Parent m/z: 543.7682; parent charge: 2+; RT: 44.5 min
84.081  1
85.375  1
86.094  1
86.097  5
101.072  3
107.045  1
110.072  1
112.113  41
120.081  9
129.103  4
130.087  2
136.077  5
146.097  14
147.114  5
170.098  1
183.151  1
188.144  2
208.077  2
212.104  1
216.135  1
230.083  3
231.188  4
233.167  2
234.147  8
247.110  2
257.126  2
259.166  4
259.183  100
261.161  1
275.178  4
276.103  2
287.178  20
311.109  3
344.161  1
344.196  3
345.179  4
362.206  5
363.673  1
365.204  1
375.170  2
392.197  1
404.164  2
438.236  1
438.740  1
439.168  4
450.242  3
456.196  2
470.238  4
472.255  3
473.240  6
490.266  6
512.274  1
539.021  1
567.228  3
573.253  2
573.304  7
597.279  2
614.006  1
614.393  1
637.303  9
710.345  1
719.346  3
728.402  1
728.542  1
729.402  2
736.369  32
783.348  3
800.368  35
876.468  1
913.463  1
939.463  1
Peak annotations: none made
Putative IDs: no confident match

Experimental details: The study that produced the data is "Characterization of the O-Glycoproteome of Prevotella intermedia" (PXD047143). Sample source (organism): Prevotella intermedia ATCC 25611 = DSM 20706. Sample conditions: strain: ATCC 25611. Protein digestion was performed with trypsin. Instrument of acquisition: Orbitrap Fusion Lumos.